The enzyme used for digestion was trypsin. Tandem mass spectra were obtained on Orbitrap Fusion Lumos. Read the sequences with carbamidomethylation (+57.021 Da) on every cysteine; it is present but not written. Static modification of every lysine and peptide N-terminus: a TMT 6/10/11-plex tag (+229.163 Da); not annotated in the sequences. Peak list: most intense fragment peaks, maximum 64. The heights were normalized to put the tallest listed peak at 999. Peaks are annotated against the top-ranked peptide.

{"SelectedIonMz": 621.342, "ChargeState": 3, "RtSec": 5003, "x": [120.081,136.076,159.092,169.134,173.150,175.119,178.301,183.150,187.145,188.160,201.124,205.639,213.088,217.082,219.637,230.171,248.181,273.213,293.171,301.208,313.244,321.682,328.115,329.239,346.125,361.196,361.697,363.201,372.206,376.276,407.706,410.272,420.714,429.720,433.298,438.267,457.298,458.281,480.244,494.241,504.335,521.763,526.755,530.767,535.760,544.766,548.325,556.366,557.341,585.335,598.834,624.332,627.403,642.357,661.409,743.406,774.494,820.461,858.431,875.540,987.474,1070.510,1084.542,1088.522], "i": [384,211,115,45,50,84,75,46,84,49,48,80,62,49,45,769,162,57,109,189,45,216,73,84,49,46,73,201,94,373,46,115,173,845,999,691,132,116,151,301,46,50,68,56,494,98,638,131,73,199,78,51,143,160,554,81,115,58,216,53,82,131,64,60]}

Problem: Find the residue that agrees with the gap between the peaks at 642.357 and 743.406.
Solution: Gap 101.049: threonine (T), residue mass 101.048.

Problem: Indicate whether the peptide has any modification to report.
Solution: No, there is none to report.

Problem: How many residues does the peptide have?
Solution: Its length is 13 residues.

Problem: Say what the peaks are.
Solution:
376.276: y1 +K
433.298: y2 +G
548.325: y3 +D
661.409: y4 +L
774.494: y5 +I
875.540: y6 +T
301.208: b1 +A
438.267: b2 +H
219.637: b2++
585.335: b3 +F
293.171: b3++
642.357: b4 +G
321.682: b4++
743.406: b5 +T
372.206: b5++
858.431: b6 +D
429.720: b6++
987.474: b7 +E
494.241: b7++
1088.522: b8 +T
544.766: b8++
363.201: b5-H2O++
420.714: b6-H2O++
1070.510: b8-H2O
535.760: b8-H2O++
273.213: a1
410.272: a2
557.341: a3
217.082: internal-TD
328.115: internal-TDE-H2O
346.125: internal-TDE
120.081: imm(F)
230.171: intact tag

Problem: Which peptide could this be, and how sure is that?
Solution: AHFGTDETILDGK 99%

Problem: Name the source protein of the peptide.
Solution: Interleukin-1 receptor accessory protein (Il1rap, Q61730), residues 391 to 403.

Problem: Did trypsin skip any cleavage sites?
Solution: No.

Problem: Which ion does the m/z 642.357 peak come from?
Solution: m/z 642.357 is labelled b4, which refers to the first 4 residues (AHFG), charge 1+.